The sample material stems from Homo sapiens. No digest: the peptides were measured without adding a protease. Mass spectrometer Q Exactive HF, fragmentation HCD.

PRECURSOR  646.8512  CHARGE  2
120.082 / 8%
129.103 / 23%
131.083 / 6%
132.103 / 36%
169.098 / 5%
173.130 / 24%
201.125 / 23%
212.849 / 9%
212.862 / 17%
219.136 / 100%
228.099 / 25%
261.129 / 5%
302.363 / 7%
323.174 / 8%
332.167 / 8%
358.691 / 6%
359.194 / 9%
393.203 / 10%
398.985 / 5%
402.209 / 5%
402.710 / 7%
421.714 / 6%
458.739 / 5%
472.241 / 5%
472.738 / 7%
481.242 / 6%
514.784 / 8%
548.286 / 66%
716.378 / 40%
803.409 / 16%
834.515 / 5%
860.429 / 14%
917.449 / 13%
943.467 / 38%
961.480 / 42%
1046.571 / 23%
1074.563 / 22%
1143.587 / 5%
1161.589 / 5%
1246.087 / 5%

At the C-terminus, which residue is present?
Leucine or isoleucine [L/I].

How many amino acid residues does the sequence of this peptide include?
12 amino acid residues.

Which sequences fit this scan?
RLYDPASGTISL
Certainty: near certain

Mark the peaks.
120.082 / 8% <none>
129.103 / 23% <none>
131.083 / 6% <none>
132.103 / 36% <y(1)>
169.098 / 5% <internal PA>
173.130 / 24% <none>
201.125 / 23% <y(2)-H2O>
212.849 / 9% <none>
212.862 / 17% <none>
219.136 / 100% <y(2)>
228.099 / 25% <none>
261.129 / 5% <none>
302.363 / 7% <none>
323.174 / 8% <none>
332.167 / 8% <none>
358.691 / 6% <b(6)²⁺>
359.194 / 9% <internal SGTI>
393.203 / 10% <b(7)-H2O²⁺>
398.985 / 5% <none>
402.209 / 5% <b(7)²⁺>
402.710 / 7% <none>
421.714 / 6% <b(8)-H2O²⁺>
458.739 / 5% <none>
472.241 / 5% <b(9)-H2O²⁺>
472.738 / 7% <none>
481.242 / 6% <b(9)²⁺>
514.784 / 8% <none>
548.286 / 66% <b(4)>
716.378 / 40% <b(6)>
803.409 / 16% <b(7)>
834.515 / 5% <none>
860.429 / 14% <b(8)>
917.449 / 13% <none>
943.467 / 38% <b(9)-H2O>
961.480 / 42% <b(9)>
1046.571 / 23% <a(10)>
1074.563 / 22% <b(10)>
1143.587 / 5% <b(11)-H2O>
1161.589 / 5% <b(11)>
1246.087 / 5% <none>

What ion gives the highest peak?
The identity of the m/z 219.136 peak is y(2): the last 2 residues (SL), charge 1+.

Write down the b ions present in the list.
b4, b6, b7, b8, b9, b10 and b11.